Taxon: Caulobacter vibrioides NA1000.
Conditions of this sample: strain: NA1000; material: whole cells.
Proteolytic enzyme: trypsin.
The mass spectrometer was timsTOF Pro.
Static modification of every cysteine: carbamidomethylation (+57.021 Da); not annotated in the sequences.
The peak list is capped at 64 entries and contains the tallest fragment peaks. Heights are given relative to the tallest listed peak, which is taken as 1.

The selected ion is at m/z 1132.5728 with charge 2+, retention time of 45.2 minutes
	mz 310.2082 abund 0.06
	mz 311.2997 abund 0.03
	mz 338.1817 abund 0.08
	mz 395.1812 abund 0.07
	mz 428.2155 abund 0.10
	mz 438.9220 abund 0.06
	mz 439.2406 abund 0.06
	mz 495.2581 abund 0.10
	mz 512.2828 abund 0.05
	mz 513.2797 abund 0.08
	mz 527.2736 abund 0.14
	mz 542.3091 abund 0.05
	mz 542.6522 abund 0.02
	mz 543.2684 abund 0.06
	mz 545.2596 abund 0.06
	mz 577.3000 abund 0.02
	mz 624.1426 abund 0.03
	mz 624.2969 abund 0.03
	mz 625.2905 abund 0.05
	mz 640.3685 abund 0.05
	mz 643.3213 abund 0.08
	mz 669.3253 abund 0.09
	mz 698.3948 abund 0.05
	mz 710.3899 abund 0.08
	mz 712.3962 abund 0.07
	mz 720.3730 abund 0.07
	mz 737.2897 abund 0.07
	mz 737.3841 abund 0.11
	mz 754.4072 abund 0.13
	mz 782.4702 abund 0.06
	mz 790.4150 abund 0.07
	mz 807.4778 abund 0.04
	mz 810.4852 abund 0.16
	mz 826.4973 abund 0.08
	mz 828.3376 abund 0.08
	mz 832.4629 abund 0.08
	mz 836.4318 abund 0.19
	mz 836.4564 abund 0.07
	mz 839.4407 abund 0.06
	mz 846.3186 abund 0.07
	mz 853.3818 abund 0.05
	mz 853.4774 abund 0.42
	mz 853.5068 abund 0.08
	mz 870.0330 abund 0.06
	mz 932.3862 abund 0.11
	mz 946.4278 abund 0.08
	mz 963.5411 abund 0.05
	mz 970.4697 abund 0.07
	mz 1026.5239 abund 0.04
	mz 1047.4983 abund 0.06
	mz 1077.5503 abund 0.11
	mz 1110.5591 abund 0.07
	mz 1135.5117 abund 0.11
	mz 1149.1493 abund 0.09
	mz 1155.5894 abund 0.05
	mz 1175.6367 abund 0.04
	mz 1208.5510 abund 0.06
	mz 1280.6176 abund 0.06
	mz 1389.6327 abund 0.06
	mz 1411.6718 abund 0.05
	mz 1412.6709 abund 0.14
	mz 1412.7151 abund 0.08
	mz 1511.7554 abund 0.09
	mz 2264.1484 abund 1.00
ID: NVLGQELVPCSLDPVTGFYR 0.90
Mods: only the fixed ones | Calculated mass: 2263.1307 Da | Explained intensity: 40% | Backbone bonds with an ion: 7 of 19 | Residues the ladder does not order: N1-Q5, E6-L7, P9-C10, S11-D13, P14-V15, T16-F18, Y19-R20
Assignments:
- y2, 338.18
- internal LGQE, 428.22
- b5-NH3, 495.26
- b5, 512.28
- b6-NH3, 624.30
- y5, 643.32
- b7-NH3, 737.38
- b7, 754.41
- b8-NH3, 836.46
- y7, 839.44
- b8, 853.48
- b10, 1110.56
- y12, 1411.67
- precursor, 2264.15